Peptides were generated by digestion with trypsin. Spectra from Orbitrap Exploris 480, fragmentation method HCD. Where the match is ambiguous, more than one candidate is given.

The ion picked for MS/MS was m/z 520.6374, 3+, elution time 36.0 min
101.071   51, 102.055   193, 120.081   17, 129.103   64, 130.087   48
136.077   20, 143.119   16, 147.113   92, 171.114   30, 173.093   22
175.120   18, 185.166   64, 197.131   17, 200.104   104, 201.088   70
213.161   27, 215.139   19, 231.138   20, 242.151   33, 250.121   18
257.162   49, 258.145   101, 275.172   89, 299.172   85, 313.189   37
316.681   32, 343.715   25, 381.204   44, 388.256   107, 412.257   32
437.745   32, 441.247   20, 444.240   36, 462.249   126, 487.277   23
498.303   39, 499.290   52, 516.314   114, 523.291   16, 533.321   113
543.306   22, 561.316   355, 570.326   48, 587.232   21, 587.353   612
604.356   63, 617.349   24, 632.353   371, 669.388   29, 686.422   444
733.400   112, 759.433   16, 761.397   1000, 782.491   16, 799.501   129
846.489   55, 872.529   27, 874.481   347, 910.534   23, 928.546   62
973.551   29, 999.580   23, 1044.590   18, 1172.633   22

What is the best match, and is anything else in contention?
RFASVAELVAQIQK
Confidence in the match: confident, 99%
Lower-ranked matches: none

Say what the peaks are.
761.397 b7
587.353 y5
686.422 y6
632.353 b6
561.316 b5
874.481 b8
102.055 imm E
799.501 y7
462.249 b4
516.314 y4
533.321 a5
733.400 a7
388.256 y3
200.104 int AQ
258.145 y2-NH3
147.113 y1
275.172 y2
299.172 int VAQ
201.088 int AE
185.166 int LV-CO
129.103 y1-H2O
604.356 a6
928.546 y8
846.489 a8
499.290 y4-NH3
101.071 imm Q
257.162 y2-H2O
570.326 y5-NH3
130.087 y1-NH3
381.204 b7²⁺
498.303 y4-H2O
313.189 int AQI
444.240 b4-H2O
242.151 int QI
412.257 int LVAQ
437.745 b8²⁺
316.681 b6²⁺
171.114 int VA
669.388 y6-NH3
973.551 b9
213.161 int LV
343.715 y6²⁺
487.277 b9²⁺
999.580 y9
910.534 y8-H2O
1172.633 b11
173.093 int AE-CO
543.306 b5-H2O
441.247 int AQIQ
1044.590 b10
120.081 imm F
143.119 int VA-CO
782.491 y7-NH3

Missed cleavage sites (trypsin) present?
Uncut after R1; total 1.

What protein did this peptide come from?
Riboflavin biosynthesis protein (SAMN02745219_00311, A0A1M6B508, Desulfofundulus thermosubterraneus), residues 286 to 299.

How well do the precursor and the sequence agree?
The calculated m/z comes out at 520.6350, for an error of +4.6 ppm.

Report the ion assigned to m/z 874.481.
The identity of the m/z 874.481 peak is b8: the first 8 residues (RFASVAEL), charge 1+.